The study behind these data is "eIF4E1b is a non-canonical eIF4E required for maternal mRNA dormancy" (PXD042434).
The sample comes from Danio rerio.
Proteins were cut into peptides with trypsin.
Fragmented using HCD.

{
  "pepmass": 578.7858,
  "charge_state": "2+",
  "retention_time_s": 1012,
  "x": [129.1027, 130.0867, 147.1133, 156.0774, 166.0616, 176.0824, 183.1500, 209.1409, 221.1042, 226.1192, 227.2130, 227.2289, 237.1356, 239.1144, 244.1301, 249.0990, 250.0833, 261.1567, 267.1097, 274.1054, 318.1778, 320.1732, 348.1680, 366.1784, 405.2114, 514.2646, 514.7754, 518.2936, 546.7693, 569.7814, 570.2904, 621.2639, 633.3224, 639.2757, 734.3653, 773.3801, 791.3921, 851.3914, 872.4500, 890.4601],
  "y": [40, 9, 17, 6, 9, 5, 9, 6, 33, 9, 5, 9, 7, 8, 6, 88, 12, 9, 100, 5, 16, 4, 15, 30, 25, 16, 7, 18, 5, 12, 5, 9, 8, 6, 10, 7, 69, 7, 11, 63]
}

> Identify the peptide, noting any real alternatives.
* EHVGTDLSGNK [99%]

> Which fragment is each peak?
* 147.1133 = y1
* 261.1567 = y2
* 318.1778 = y3
* 405.2114 = y4
* 518.2936 = y5
* 633.3224 = y6
* 734.3653 = y7
* 791.3921 = y8
* 890.4601 = y9
* 514.2646 = y10++
* 267.1097 = b2
* 366.1784 = b3
* 639.2757 = b6
* 129.1027 = y1-H2O
* 130.0867 = y1-NH3
* 244.1301 = y2-NH3
* 773.3801 = y8-H2O
* 872.4500 = y9-H2O
* 249.0990 = b2-H2O
* 348.1680 = b3-H2O
* 621.2639 = b6-H2O
* 239.1144 = a2
* 569.7814 = precursor-H2O++
* 209.1409 = int. HV-CO
* 237.1356 = int. HV
* 274.1054 = int. GTD

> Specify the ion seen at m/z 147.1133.
m/z 147.1133 corresponds to y1, i.e. the last residue (K), charge 1+.

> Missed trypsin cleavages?
Zero.

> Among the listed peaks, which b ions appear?
b2, b3 and b6.

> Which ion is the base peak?
The peak at m/z 267.1097 belongs to b2, i.e. the first 2 residues (EH), charge 1+.